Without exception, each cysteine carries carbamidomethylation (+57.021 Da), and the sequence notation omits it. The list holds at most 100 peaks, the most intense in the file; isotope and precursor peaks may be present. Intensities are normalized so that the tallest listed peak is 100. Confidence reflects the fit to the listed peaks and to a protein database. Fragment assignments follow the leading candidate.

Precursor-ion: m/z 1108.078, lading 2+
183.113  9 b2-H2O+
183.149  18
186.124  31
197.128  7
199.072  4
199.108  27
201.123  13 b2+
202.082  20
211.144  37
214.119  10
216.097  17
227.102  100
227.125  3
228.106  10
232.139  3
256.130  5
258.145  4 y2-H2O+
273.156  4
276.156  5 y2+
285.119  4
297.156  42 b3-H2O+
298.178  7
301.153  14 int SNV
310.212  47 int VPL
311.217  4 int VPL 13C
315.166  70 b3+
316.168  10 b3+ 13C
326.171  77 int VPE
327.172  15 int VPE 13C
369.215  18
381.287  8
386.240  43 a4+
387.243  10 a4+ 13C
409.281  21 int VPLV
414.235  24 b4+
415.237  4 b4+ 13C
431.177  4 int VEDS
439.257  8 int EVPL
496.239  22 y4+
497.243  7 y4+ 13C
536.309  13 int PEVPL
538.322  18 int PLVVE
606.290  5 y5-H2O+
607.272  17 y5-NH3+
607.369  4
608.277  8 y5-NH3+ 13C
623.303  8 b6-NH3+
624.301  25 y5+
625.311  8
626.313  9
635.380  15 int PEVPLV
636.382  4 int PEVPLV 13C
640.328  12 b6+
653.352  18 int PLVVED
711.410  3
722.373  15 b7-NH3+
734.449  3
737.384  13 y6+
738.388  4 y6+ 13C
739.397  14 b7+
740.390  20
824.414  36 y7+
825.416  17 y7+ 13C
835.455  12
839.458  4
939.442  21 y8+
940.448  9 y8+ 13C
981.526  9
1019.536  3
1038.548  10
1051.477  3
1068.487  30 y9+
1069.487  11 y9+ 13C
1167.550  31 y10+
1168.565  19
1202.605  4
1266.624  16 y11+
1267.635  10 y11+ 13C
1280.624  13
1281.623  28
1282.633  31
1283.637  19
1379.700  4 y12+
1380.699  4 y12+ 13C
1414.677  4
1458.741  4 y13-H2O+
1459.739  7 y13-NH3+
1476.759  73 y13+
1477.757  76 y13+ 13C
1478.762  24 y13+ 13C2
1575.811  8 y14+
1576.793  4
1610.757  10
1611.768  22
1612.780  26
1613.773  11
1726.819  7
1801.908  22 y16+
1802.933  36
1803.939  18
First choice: ISNVPEVPLVVEDSIQGYEK (prob. 99%)
Chemical formula: C99H159N23O34 | Share of listed intensity explained: 61% | Bonds covered: 15 of 19 | Precursor neutral mass: 2214.141 Da | Residues whose order the peaks leave open: I1-S2, P5-E6, G17-Y18, E19-K20

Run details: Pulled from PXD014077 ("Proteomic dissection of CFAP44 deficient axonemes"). Sample organism: Leishmania mexicana MHOM/GT/2001/U1103. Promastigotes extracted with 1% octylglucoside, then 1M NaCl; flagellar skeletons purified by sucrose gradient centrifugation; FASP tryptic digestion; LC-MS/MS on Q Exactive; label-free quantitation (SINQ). Sample conditions: strain: MHOM/GT/2001/U1103 Cas9 T7; material: flagellar skeletons (axonemes) of promastigotes; genotype: parental (Cas9 T7); extract: detergent- and salt-insoluble flagellar skeleton fraction. The digestion used trypsin. Peptides were fragmented with HCD and the spectra were recorded on Q Exactive.